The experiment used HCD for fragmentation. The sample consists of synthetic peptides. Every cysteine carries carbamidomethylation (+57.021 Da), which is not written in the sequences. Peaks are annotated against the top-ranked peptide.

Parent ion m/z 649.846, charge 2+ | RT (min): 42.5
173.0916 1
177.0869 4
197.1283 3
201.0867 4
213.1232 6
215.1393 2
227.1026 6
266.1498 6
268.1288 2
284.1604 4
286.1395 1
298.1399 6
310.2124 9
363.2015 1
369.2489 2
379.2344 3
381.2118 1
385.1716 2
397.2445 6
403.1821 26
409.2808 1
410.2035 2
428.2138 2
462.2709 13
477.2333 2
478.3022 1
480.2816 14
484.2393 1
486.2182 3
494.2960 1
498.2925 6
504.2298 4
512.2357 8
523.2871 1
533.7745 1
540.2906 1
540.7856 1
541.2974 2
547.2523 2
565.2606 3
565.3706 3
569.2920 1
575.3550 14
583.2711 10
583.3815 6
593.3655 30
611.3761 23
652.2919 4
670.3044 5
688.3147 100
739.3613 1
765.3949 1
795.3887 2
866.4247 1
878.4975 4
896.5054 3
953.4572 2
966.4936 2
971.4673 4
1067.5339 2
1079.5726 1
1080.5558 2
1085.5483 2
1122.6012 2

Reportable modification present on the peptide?
Modifications to report: none.

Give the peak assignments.
173.0916,EA-CO internal
177.0869,y2
197.1283,b2-H2O
201.0867,EA internal
215.1393,b2
227.1026,PE internal
266.1498,PSV-H2O internal
268.1288,PST-H2O internal
284.1604,PSV internal
286.1395,PST internal
298.1399,PEA internal
310.2124,b3-H2O
381.2118,PSVP internal
385.1716,y4-H2O
397.2445,LPSV internal
403.1821,y4
486.2182,y5-H2O
494.2960,b5-H2O
504.2298,y5
512.2357,PSTPE internal
569.2920,PSVPST internal
583.2711,PSTPEA internal
583.3815,a6
593.3655,b6-H2O
611.3761,b6
670.3044,y7-H2O
688.3147,y7
878.4975,b9-H2O
896.5054,b9
953.4572,y10-H2O
971.4673,y10
1122.6012,b11

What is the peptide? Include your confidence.
ITLPSVPSTPEAS
P(correct): 0.99

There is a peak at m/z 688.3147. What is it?
The ion observed at m/z 688.3147 is y7. It represents the last 7 residues (PSTPEAS), charge 1+.

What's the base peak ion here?
m/z 688.3147 = y7; the last 7 residues (PSTPEAS), charge 1+.

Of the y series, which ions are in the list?
y2, y4, y5, y7 and y10.

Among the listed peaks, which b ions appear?
b2, b6, b9 and b11.